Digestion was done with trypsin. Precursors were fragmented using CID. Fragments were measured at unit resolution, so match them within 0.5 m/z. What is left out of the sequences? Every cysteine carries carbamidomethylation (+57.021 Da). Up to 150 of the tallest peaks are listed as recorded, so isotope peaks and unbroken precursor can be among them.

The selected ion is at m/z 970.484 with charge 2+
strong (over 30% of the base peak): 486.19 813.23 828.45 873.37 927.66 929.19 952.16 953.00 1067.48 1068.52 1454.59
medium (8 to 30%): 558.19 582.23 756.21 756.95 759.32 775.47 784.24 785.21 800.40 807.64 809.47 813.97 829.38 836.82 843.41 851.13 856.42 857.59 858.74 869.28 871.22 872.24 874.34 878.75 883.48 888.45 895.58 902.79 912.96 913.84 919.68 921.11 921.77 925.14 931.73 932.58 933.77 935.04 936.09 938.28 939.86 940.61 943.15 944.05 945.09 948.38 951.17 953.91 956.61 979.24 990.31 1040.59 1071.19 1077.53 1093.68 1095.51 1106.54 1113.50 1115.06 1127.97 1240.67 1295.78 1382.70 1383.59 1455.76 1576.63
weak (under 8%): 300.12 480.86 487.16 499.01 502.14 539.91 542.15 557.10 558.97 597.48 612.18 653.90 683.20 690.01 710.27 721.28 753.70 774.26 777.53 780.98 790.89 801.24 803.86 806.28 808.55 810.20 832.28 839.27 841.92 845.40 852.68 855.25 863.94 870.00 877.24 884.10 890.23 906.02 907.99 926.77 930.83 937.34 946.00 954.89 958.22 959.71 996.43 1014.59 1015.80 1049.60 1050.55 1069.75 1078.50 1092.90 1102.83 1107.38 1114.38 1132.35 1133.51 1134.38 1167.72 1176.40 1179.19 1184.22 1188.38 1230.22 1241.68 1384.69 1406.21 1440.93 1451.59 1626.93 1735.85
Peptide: (pyro)-QFLGESEVPVADGAAPEIK [99%]
PTMs: cyclisation to pyroglutamate on the N-terminus; Elemental formula: C87H134N20O30; Calculated mass: 1938.9575 Da; Bonds covered: 8 of 18; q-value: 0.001; Observed mass: 1938.953 Da; Residues the ladder does not order: Q1-E5, P9-V10, D12-A14, P16-K19
What each peak is:
m/z 486.19: y4
m/z 487.16: y4 isotope
m/z 558.19: b5
m/z 756.21: b7-H2O
m/z 774.26: b7
m/z 800.40: y8
m/z 801.24: y8 isotope
m/z 845.40: a8
m/z 855.25: b8-H2O
m/z 856.42: b8-NH3
m/z 871.22: y9
m/z 873.37: b8
m/z 874.34: b8 isotope
m/z 1049.60: y11-H2O
m/z 1067.48: y11
m/z 1068.52: y11 isotope
m/z 1295.78: y13
m/z 1382.70: y14
m/z 1383.59: b14
m/z 1384.69: b14 isotope
m/z 1454.59: b15
m/z 1455.76: b15 isotope